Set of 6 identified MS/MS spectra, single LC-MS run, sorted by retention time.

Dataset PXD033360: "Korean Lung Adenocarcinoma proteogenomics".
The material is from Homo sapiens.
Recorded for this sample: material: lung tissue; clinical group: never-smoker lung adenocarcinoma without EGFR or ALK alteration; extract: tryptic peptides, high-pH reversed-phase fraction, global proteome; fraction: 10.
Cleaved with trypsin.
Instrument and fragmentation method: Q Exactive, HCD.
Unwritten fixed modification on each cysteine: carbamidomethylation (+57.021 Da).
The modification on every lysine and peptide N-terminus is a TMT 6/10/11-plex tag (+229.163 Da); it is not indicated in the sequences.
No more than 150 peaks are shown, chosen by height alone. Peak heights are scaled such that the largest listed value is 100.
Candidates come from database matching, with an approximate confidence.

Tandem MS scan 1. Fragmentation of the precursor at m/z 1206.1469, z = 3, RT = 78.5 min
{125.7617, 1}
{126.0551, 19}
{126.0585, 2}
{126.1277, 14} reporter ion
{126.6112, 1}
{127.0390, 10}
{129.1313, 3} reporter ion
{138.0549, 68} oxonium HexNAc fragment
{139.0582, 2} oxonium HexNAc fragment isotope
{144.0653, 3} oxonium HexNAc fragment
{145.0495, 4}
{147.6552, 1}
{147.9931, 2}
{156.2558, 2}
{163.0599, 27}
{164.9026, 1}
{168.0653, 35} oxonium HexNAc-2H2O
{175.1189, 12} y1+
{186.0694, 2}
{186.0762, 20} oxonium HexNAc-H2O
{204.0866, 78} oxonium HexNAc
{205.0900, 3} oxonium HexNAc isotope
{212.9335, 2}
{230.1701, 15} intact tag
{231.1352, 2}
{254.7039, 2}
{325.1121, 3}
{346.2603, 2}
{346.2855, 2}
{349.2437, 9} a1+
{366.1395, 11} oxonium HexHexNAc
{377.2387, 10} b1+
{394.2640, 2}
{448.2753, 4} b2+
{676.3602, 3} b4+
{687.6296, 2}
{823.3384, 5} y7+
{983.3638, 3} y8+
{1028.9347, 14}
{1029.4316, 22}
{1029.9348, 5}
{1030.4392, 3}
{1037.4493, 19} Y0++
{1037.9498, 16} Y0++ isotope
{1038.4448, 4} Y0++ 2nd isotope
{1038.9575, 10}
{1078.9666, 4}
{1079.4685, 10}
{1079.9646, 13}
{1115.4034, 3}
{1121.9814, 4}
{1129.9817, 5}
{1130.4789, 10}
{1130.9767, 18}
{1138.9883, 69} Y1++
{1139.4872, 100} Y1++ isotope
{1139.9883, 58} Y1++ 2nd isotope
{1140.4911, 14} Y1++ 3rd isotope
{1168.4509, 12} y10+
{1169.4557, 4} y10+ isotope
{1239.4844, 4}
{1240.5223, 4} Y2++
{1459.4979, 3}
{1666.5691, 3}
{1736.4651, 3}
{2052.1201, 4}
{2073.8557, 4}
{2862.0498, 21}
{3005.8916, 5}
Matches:
1. FAN[Glycan:HexNAc2Hex7]NTEGQCGTCTNDR picked at isotope +2, probability 0.90

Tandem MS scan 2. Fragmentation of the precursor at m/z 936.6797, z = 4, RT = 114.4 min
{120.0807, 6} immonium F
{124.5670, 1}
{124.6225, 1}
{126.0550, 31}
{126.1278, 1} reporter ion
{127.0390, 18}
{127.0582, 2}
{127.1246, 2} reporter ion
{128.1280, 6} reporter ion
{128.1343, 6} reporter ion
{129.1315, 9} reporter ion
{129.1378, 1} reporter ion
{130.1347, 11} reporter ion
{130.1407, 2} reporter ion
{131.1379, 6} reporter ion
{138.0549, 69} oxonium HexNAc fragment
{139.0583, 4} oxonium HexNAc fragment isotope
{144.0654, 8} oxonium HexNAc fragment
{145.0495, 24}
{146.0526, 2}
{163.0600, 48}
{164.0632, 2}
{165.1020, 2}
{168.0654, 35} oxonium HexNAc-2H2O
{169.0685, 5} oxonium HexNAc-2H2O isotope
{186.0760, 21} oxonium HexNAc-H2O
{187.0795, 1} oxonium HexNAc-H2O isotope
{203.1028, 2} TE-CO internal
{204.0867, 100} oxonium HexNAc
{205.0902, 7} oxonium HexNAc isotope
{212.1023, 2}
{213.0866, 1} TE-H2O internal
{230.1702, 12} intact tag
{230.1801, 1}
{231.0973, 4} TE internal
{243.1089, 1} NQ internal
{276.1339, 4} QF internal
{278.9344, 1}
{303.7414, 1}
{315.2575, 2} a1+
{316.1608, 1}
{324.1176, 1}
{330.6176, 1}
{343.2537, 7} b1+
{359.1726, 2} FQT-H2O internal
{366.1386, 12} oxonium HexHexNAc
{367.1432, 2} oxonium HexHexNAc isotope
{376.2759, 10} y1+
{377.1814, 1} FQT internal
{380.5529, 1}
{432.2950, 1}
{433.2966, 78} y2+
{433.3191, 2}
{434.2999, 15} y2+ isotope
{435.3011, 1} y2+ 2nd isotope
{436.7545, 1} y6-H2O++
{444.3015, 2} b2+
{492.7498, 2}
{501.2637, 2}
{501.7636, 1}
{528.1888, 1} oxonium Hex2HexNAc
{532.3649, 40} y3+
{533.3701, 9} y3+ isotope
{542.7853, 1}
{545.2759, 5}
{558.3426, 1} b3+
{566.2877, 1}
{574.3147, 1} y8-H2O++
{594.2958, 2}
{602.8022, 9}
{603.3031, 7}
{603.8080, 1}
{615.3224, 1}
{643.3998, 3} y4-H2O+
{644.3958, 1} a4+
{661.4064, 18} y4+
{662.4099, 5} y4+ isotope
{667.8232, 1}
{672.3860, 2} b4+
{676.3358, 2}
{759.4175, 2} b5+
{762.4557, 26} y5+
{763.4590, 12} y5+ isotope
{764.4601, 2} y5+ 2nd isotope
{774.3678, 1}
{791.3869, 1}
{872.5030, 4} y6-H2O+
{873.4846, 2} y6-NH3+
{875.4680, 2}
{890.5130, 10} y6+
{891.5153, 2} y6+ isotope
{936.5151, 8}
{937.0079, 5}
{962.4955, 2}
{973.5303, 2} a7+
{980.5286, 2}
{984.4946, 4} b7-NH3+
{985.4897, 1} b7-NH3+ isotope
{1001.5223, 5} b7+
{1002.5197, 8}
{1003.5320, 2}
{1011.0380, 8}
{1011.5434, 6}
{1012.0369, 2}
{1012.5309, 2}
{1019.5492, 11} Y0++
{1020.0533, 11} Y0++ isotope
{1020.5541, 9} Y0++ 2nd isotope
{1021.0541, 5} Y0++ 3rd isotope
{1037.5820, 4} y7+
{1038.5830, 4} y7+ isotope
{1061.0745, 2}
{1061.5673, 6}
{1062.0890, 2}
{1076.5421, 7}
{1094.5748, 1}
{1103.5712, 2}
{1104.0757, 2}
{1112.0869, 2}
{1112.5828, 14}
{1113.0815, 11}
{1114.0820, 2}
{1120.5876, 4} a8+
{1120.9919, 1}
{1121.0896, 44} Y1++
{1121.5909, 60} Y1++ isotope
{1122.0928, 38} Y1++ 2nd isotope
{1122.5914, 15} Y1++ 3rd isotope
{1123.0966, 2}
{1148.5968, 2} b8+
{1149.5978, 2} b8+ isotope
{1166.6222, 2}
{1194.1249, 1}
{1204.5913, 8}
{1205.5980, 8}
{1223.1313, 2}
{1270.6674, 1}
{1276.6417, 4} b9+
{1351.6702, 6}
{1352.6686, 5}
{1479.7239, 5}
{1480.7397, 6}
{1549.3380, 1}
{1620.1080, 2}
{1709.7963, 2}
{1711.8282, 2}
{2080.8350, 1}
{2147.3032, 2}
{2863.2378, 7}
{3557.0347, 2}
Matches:
1. LTNNSNQFQTEVGK carrying about 1705 Da of N-glycan of unsettled composition, taking the precursor as the M+1 isotope peak, probability 0.90

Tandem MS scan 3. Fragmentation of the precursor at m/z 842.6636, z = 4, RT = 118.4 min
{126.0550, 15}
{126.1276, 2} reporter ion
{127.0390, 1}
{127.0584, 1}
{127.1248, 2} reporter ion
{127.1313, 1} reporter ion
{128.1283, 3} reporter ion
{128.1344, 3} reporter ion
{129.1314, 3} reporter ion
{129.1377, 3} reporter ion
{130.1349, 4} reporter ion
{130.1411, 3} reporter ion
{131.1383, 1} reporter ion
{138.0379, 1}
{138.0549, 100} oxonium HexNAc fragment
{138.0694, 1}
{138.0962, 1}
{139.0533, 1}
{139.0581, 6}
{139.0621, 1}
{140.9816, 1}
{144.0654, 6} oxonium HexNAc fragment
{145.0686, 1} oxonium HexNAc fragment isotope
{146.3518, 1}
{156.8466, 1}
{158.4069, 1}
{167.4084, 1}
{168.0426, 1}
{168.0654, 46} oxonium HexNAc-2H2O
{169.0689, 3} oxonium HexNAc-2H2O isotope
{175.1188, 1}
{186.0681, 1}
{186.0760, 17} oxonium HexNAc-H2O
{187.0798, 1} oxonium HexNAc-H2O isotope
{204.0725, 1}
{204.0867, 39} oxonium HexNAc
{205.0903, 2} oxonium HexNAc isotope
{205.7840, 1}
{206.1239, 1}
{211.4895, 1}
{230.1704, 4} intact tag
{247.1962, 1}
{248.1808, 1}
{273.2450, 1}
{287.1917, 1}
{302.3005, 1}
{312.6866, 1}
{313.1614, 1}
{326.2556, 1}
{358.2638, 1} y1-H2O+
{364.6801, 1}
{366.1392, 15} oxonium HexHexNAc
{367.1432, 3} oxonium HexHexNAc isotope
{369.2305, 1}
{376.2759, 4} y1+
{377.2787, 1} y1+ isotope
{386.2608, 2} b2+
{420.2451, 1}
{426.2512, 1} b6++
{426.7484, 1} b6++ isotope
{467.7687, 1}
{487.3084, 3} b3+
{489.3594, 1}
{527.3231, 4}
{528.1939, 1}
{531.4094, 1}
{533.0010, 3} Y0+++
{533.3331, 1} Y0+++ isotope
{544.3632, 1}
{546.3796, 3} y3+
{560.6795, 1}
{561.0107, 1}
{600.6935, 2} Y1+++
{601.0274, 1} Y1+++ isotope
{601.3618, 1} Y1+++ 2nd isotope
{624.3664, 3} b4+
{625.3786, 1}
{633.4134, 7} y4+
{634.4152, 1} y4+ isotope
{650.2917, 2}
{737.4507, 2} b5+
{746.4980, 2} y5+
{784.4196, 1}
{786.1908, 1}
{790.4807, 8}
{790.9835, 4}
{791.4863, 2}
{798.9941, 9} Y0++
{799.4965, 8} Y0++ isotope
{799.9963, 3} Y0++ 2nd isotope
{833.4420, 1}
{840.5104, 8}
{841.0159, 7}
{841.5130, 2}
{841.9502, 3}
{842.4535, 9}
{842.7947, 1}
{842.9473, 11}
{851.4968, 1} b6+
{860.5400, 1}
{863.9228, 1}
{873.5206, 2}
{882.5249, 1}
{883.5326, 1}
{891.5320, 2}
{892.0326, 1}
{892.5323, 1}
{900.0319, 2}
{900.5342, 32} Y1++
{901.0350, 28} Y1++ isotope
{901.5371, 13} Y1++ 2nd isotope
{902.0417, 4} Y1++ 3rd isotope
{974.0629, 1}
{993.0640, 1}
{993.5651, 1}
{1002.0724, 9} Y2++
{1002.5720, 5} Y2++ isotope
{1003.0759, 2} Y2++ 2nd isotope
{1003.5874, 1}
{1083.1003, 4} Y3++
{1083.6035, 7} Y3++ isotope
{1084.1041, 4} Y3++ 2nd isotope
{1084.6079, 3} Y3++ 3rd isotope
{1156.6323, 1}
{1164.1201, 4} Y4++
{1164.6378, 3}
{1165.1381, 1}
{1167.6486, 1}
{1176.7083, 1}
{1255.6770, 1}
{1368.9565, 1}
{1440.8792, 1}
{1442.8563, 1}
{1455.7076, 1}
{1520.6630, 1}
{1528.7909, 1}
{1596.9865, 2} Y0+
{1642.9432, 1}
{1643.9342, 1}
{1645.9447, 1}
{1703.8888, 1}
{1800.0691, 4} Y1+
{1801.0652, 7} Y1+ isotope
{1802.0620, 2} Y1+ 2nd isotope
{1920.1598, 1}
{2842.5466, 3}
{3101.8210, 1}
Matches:
1. GVTHLNISGLK with an N-glycan of about 1769 Da, composition not settled, taking the precursor as the M+2 isotope peak, probability 0.90

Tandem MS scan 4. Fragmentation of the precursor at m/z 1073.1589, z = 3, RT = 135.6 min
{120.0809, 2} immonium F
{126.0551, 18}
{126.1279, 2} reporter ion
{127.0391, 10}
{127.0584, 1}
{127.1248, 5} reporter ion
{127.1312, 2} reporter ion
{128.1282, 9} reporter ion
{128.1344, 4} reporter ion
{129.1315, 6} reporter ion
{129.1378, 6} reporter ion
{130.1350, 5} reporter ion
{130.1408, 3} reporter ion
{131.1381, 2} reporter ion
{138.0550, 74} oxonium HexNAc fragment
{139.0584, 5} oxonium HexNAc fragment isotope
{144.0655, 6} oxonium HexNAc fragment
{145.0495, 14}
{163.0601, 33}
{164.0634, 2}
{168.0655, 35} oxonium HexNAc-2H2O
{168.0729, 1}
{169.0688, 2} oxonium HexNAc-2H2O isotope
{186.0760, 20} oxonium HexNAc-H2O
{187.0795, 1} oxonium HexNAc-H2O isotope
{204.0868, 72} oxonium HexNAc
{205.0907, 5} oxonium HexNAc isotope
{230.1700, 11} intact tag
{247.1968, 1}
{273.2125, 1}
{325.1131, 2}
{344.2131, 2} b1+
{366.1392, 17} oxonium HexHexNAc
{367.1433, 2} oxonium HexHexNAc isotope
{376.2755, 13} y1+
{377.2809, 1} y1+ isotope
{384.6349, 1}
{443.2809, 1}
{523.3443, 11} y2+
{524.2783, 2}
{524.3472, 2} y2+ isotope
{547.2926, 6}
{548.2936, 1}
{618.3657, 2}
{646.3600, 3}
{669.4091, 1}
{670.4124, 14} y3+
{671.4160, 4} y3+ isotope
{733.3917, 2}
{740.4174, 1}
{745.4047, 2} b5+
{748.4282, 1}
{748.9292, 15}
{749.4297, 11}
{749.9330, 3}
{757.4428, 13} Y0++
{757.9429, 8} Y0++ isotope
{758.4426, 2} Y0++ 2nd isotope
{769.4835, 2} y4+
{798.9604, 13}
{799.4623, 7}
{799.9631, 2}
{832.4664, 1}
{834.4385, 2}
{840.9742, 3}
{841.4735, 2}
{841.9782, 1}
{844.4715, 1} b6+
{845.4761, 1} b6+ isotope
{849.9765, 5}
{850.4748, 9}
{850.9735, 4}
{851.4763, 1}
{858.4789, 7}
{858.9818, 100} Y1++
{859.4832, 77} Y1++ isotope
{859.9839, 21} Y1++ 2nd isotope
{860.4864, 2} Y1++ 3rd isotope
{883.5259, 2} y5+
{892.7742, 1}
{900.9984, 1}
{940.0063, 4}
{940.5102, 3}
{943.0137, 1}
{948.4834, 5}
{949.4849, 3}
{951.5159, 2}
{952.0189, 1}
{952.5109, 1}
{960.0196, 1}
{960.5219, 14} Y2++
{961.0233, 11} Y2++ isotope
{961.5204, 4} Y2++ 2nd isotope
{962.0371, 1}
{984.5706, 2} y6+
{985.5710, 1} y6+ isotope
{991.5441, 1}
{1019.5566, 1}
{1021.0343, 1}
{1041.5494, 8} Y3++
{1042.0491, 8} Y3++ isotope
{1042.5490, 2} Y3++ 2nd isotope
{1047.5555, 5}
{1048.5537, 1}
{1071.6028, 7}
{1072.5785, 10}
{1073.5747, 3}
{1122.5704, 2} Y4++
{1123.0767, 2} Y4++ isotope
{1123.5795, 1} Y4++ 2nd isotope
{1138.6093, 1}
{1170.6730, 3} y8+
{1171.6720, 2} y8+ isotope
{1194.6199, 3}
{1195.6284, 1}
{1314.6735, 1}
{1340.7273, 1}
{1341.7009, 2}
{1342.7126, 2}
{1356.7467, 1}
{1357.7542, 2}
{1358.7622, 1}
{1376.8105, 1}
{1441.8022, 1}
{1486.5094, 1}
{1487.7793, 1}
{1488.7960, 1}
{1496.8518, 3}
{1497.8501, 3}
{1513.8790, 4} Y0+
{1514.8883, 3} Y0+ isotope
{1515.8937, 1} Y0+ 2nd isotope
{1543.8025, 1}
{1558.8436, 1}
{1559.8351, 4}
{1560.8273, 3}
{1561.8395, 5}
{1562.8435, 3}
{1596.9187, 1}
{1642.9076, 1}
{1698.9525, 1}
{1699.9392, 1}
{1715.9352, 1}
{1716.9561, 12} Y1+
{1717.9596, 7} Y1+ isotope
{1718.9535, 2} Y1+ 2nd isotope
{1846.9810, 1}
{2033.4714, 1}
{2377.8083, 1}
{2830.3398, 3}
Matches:
1. N[Glycan:HexNAc2Hex8]VSTNVFFK picked at isotope +1, probability 0.90

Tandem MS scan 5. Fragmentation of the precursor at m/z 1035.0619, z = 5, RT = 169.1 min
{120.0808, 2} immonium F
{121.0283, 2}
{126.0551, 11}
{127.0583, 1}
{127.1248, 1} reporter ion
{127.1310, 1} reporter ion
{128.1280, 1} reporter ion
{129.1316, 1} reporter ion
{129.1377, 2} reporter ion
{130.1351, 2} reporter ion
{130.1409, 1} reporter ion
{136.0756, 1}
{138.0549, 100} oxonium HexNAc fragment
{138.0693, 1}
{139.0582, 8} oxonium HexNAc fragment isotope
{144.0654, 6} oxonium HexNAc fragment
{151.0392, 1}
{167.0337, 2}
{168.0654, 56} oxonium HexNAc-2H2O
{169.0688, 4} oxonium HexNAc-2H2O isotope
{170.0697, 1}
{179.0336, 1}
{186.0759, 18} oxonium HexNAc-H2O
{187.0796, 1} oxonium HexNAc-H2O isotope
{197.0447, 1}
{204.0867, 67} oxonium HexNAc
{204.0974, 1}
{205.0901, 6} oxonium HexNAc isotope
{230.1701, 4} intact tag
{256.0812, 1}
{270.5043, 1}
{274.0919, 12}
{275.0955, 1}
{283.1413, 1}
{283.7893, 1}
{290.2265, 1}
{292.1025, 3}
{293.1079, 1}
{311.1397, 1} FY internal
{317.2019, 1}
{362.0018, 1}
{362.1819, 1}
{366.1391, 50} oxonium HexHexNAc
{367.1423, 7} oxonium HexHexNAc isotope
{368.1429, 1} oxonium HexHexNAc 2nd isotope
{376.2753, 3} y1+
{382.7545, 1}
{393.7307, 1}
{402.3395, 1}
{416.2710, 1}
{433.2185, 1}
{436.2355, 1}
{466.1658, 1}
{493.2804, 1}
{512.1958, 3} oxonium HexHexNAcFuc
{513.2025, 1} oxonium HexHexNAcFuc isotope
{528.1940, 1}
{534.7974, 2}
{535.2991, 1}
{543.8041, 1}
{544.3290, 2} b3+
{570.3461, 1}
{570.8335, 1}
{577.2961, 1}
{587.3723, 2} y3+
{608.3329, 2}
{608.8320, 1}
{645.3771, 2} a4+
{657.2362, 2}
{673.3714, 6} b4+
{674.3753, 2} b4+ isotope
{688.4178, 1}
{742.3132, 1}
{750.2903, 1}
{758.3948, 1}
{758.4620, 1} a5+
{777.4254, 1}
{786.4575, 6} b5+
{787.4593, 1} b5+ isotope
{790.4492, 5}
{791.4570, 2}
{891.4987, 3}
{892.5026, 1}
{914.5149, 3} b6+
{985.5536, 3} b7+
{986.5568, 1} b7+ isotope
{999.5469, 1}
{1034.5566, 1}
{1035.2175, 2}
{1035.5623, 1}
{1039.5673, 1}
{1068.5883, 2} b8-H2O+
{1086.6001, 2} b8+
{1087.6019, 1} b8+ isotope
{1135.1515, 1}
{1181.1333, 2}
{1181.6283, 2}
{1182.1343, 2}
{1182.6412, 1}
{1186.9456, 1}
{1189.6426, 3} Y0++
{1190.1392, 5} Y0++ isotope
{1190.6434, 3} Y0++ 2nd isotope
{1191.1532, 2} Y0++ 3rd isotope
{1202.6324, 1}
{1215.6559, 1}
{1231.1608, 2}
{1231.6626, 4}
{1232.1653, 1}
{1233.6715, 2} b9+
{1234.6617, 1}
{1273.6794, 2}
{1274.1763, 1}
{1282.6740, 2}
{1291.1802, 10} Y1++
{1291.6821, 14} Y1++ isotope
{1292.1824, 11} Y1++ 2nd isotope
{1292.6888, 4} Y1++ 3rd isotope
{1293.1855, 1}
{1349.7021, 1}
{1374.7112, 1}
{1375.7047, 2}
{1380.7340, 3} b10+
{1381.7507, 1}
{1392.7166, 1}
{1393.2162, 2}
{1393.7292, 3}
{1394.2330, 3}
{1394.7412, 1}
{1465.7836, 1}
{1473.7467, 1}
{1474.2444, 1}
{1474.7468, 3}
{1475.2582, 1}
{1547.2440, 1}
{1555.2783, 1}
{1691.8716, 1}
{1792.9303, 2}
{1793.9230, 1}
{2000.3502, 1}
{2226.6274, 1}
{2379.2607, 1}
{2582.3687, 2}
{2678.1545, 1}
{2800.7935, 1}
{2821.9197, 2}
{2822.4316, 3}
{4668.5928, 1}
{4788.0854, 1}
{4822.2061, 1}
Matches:
1. SVQEIQATFFYFTPNK with an N-glycan of about 2791 Da, composition not settled, taking the precursor as the M+2 isotope peak, probability 0.90

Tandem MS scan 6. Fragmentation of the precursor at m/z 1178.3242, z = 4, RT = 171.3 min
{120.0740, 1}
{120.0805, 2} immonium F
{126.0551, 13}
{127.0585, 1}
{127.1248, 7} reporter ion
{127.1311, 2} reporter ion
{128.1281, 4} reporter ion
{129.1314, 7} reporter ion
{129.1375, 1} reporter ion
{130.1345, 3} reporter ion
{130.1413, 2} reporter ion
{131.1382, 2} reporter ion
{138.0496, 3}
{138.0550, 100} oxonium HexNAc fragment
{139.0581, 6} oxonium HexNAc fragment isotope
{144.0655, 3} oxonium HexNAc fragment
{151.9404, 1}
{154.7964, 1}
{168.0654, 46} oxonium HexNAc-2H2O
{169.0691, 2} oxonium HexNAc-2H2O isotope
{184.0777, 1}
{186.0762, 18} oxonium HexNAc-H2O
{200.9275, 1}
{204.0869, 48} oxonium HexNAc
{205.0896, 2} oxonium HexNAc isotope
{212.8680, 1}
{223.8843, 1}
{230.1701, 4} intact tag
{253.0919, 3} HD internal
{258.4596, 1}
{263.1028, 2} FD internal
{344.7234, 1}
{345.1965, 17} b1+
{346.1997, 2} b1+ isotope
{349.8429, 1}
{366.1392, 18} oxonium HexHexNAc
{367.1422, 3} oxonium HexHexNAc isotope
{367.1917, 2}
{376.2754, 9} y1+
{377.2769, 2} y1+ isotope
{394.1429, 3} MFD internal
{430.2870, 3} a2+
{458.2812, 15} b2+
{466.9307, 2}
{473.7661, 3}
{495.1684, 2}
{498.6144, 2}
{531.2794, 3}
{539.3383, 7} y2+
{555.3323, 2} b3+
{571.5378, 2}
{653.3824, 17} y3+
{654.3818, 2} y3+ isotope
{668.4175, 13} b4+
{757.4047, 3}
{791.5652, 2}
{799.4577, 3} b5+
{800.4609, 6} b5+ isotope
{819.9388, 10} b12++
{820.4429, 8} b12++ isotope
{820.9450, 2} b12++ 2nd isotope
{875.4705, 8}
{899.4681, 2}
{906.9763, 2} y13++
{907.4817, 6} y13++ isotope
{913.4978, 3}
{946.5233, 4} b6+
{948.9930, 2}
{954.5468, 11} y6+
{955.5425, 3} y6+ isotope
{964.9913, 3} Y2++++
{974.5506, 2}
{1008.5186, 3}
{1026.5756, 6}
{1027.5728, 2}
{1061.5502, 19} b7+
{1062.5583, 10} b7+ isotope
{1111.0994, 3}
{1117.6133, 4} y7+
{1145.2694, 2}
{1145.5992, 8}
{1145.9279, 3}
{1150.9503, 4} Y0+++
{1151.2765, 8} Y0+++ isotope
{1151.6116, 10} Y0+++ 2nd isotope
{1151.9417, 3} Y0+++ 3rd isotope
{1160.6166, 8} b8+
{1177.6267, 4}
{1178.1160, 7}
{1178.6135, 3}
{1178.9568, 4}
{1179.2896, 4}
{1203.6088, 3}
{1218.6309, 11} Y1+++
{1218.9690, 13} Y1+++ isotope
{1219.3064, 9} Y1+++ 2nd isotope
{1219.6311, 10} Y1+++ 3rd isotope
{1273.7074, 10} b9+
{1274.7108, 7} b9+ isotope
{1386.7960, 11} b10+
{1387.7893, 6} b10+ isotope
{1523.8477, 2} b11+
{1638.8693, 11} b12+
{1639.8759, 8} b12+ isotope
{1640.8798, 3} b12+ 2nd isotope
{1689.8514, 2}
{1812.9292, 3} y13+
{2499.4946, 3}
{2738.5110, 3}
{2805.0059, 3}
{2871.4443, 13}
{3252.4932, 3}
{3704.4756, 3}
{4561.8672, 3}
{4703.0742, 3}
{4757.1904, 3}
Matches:
1. DLPIMFDVLIHDPSHFLN[Glycan:HexNAc3Hex4]YSTINYK picked at isotope +2, probability 0.90